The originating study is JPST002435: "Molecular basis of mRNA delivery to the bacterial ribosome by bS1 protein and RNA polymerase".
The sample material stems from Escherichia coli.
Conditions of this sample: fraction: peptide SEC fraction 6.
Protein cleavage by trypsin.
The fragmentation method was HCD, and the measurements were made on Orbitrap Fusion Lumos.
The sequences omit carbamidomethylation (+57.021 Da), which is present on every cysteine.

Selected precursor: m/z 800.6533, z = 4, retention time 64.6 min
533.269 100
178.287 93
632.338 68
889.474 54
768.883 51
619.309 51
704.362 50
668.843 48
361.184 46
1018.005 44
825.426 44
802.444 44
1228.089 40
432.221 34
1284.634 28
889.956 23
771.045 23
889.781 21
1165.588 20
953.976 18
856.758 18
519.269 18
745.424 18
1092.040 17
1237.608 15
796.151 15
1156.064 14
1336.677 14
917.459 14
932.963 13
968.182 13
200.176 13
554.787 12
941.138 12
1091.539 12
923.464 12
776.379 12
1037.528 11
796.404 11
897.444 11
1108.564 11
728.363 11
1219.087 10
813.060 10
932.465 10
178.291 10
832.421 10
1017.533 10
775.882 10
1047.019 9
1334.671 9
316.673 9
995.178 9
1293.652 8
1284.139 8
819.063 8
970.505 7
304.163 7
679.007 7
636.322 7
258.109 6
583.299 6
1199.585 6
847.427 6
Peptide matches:
1) KHEIISEAEAEVAEIQEQFQ[Deamidated]SGLVTAGER - 0.60
2) none of these - 0.40
Measured neutral mass: 3198.584 Da
Peak annotations:
| m/z | ion |
|---|---|
| 533.27 | y5 |
| 632.34 | y6 |
| 889.47 | y9 |
| 768.88 | b14^2 |
| 619.31 | b11^2 |
| 704.36 | b13^2 |
| 668.84 | b12^2 |
| 361.18 | y3 |
| 1018.01 | b18^2 |
| 825.43 | b15^2 |
| 802.44 | y8 |
| 1228.09 | b22^2 |
| 432.22 | y4 |
| 1284.63 | b23^2 |
| 771.05 | b20^3 |
| 889.78 | b24^3 |
| 1165.59 | y11 |
| 953.98 | b17^2 |
| 856.76 | b23^3 |
| 519.27 | b9^2 |
| 745.42 | y7 |
| 1092.04 | b19^2 iso1 |
| 1237.61 | b11 |
| 796.15 | prec-H2O^4 |
| 1156.06 | b20^2 |
| 1336.68 | b12 |
| 932.96 | y17^2 iso1 |
| 554.79 | b10^2 |
| 1091.54 | b19^2 |
| 923.46 | b25^3 |
| 776.38 | y14^2 iso1 |
| 1037.53 | b9 |
| 796.40 | prec-H2O^4 iso1 |
| 1108.56 | b10 |
| 1219.09 | b22-H2O^2 |
| 932.47 | y17^2 |
| 832.42 | y15^2 |
| 775.88 | y14^2 |
| 316.67 | y6^2 |
| 1293.65 | y12 |
| 819.06 | b22^3 |
| 304.16 | y2 |
| 679.01 | b18^3 |
| 636.32 | b17^3 |
| 258.11 | internal QE |
| 583.30 | y11^2 |
| 1199.59 | b21^2 |